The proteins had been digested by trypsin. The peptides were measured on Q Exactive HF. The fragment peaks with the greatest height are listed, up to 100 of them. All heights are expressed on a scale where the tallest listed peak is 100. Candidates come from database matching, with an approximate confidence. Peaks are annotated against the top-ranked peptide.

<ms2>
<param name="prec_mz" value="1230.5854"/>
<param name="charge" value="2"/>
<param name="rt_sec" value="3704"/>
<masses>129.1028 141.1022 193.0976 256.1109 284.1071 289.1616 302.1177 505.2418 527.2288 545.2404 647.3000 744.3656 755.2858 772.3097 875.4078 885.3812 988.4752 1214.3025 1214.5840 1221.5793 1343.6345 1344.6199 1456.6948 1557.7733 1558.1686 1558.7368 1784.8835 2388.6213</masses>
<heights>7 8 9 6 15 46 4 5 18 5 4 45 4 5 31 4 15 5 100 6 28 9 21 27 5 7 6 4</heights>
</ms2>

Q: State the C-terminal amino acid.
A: R (arginine).

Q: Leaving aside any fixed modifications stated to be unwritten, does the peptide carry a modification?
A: Yes. Reportable: acetylation on the N-terminus and carbamidomethylation on C2.

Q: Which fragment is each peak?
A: y2 +NR 289.16 | y4 +TD 505.24 | y7 +PAA 744.37 | y8 +M 875.41 | y9 +I 988.48 | y11 +PE 1214.58 | y13 +LE 1456.69 | y14 +T 1557.77 | y16 +NL 1784.88 | b2 +[Acetyl]-VC[Carbamidomethyl] 302.12 | b4 +KD 545.24 | b11 1343.63 | b2-H2O 284.11 | b4-H2O 527.23 | b6-H2O 772.31 | parent-H2O^2+ 1221.58

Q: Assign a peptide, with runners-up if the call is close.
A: [Acetyl]-VC[Carbamidomethyl]KDMNLTLEPEIMPAATDNR, probability 90%

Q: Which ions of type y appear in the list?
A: y2, y4, y7, y8, y9, y11, y13, y14 and y16.

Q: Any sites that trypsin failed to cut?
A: The chain stayed uncut after K3, which makes 1.

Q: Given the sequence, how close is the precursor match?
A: Calculated m/z 1230.5820 implies an error of +2.8 ppm.